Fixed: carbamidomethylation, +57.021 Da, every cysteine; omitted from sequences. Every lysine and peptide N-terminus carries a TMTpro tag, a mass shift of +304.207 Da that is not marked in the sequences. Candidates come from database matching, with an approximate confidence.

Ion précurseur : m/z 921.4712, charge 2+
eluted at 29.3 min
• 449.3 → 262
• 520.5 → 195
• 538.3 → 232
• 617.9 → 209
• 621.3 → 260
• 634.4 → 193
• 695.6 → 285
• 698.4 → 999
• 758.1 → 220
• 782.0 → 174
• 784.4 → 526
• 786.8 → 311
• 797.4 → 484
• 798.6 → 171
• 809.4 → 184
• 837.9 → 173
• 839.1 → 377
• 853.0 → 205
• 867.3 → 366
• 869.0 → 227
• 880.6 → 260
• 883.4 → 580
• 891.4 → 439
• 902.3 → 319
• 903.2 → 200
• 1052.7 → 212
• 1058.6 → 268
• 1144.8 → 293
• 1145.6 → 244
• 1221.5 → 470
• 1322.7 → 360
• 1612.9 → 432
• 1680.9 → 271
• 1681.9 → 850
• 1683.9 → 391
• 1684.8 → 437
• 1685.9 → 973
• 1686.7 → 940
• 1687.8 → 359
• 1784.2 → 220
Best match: GSATYCTVCSK
Posterior probability: 0.99
Also possible: none in contention
Chemical formula: C65[13C]14H130N16[15N]4O25S2 | Theoretical neutral mass: 1840.9309 Da | Explained intensity: 34% | Protein match: Cytoplasmic 60S subunit biogenesis factor ZNF622 (ZNF622, Q969S3) | Species: Homo sapiens
What each peak is: {"538.3": "y2", "698.4": "y3", "797.4": "y4", "1058.6": "y6", "1221.5": "y7", "1322.7": "y8", "449.3": "b2", "621.3": "b4", "784.4": "b5", "1144.8": "b8", "880.6": "y5-H2O", "520.5": "b3 or y2-H2O", "798.6": "y4 13C", "1145.6": "b8 13C"}

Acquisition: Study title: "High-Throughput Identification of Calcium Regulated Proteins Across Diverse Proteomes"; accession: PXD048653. Sample organism: Homo sapiens. The sample: strain: HEK293T; material: cell lysate, soluble fraction after heating; treatment: thermal gradient 42-62 °C (PISA); fraction: 3. Digestion enzyme: trypsin. Peptides were fragmented with CID and the spectra were recorded on Orbitrap Eclipse. Fragment masses are of low resolution, good to about 0.5 m/z.